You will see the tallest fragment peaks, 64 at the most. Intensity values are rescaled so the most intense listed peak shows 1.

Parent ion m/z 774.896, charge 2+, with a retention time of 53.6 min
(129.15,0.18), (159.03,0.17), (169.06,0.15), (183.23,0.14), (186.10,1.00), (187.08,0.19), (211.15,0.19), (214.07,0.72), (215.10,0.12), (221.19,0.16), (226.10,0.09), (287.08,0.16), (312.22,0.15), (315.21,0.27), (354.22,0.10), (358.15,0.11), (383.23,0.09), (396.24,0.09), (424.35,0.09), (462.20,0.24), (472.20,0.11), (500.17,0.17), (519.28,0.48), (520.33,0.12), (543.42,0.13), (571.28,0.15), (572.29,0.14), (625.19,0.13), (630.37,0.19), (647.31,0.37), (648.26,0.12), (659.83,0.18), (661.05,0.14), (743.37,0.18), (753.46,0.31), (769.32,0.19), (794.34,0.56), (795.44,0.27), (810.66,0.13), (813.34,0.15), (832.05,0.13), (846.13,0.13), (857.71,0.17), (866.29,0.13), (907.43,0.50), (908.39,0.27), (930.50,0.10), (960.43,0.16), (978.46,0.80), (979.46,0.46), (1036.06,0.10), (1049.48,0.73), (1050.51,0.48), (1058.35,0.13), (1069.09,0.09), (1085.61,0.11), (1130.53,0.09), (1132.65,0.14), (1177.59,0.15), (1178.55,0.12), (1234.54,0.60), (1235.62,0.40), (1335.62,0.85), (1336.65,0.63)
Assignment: NVTGQAALFQGPSMK
Match probability: 99%
PTMs: none; Elemental formula: C67H109N19O21S; Backbone bonds with an ion: 10 of 14; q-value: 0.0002; From protein: Phosphatase and actin regulator 3 (Phactr3, Q8BYK5); Protein's organism: Mus musculus; Stretches of unproven order: N1-V2, P12-K15
Annotated peaks:
- 186.10: a2
- 1335.62: y13
- 978.46: y9
- 1049.48: y10
- 214.07: b2
- 1336.65: y13+i
- 1234.54: y12
- 794.34: y7
- 907.43: y8
- 1050.51: y10+i
- 519.28: y5
- 979.46: y9+i
- 1235.62: y12+i
- 647.31: y6
- 315.21: b3
- 795.44: y7+i
- 908.39: y8+i
- 462.20: y4
- 129.15: y1-18
- 500.17: b5
- 960.43: y9-18
- 287.08: a3
- 1177.59: y11
- 571.28: b6
- 625.19: b7-17
- 1178.55: y11+i
- 520.33: y5+i
- 648.26: y6+i
- 472.20: a5
- 354.22: b4-18

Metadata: Sample source (organism): Mus musculus. The study maps proteins that bind the glutamate receptor delta-1 (GluD1) at developing synapses, to explain how it organises inhibitory synapses. GluD1 was immunoprecipitated from synaptic membrane fractions of postnatal day 15 mouse brains in three independent replicates, each compared with a control pull-down using total rabbit IgG. Recorded for this sample: strain: Swiss; material: brain synaptic membrane fraction; time: postnatal day 15; extract: immunoprecipitation, on-bead tryptic digest. The protease here was trypsin. Acquired on Orbitrap Fusion Lumos with HCD. Fragment tolerance: 0.5 m/z.